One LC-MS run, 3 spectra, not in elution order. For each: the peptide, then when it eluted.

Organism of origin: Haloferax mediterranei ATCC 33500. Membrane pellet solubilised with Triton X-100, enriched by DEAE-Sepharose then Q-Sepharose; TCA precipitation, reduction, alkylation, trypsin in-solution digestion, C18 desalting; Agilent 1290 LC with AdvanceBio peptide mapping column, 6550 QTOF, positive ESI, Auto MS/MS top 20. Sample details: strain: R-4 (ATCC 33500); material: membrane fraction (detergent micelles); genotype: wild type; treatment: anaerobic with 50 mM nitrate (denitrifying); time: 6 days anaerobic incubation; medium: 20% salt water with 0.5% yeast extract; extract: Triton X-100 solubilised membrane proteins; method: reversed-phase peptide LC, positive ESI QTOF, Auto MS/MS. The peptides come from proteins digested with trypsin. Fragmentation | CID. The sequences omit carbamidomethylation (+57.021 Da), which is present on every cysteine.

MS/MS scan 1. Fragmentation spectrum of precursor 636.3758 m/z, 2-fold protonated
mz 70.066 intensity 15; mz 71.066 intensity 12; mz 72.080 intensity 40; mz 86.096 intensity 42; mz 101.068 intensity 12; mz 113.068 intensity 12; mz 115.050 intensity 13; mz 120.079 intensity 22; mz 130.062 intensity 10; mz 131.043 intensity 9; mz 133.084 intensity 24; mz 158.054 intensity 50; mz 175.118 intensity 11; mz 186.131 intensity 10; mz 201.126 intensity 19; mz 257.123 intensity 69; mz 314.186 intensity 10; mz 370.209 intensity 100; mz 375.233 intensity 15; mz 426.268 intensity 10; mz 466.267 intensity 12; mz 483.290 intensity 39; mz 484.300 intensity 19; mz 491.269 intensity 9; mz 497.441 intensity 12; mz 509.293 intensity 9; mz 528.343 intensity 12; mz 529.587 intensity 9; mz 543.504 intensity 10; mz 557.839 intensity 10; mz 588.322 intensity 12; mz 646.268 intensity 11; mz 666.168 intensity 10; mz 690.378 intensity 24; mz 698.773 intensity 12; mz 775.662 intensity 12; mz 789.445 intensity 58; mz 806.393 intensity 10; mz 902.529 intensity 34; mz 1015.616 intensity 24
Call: [+43.0058]-NVLLVTVDSLR, strong, 90%
Peak labels: [(370.209, "b3"), (257.123, "b2"), (789.445, "y7"), (158.054, "b1"), (86.096, "imm. L/I"), (72.080, "imm. V"), (483.290, "b4"), (902.529, "y8"), (690.378, "y6"), (1015.616, "y9"), (375.233, "y3"), (466.267, "b4-NH3"), (175.118, "y1"), (557.839, "y10^2"), (130.062, "a1")]
Recorded at 105.7 min

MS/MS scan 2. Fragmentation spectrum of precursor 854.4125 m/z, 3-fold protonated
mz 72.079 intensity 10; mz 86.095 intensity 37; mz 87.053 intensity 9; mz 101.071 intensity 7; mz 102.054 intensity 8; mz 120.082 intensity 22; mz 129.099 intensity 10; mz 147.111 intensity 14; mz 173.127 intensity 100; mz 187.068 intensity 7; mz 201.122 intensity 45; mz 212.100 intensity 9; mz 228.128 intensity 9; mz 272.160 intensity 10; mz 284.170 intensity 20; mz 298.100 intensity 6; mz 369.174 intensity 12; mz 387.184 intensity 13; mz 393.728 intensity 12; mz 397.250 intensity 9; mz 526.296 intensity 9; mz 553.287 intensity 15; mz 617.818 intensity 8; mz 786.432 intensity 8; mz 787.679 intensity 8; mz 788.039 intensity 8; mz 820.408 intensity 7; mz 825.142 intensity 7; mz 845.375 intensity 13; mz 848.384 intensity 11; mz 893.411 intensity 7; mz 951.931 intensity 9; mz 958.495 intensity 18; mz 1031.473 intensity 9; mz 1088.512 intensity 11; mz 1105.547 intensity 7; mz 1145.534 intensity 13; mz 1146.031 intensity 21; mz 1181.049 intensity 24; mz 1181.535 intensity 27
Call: SLADIFEHVEGEEFGDFIELHK, very strong, 99%
Peak labels: [(173.127, "a2"), (201.122, "b2"), (86.095, "imm. L/I"), (1181.049, "y20^2"), (120.082, "imm. F"), (1146.031, "y19^2 M+1"), (284.170, "y2"), (958.495, "y8"), (553.287, "y9^2"), (147.111, "y1"), (387.184, "b4"), (1145.534, "y19^2"), (369.174, "b4-H2O"), (393.728, "y6^2"), (72.079, "imm. V"), (272.160, "b3"), (397.250, "y3"), (526.296, "y4"), (1031.473, "y17^2"), (102.054, "imm. E"), (617.818, "y10^2"), (893.411, "y15^2"), (1105.547, "y9"), (187.068, "int AD")]
Recorded at 121.1 min

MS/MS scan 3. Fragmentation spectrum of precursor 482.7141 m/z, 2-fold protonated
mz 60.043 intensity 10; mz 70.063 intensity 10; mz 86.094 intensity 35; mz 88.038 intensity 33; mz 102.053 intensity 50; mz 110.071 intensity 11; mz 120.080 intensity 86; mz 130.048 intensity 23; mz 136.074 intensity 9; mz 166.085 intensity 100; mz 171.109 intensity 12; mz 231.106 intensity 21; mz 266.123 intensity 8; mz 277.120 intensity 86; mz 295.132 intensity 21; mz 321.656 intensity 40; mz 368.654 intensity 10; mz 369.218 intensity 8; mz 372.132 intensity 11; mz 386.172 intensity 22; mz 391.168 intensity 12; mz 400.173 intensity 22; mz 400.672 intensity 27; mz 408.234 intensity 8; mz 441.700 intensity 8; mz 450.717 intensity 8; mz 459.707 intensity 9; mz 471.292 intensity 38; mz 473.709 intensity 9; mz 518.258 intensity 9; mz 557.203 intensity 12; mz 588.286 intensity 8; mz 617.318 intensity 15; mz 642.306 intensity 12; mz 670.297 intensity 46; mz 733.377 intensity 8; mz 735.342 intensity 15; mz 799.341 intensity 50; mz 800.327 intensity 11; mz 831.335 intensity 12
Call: SM[+15.9949]HQGIEF, strong, 95%
Peak labels: [(166.085, "y1"), (120.080, "imm. F"), (277.120, "y2-H2O"), (799.341, "b7"), (102.053, "imm. E"), (670.297, "b6"), (86.094, "imm. L/I"), (400.173, "b7^2"), (295.132, "y2"), (735.342, "b7-CH4SO"), (557.203, "b5"), (391.168, "b7-H2O^2"), (372.132, "b3"), (110.071, "imm. H"), (473.709, "prec-H2O^2"), (266.123, "int HQ")]
Recorded at 40.0 min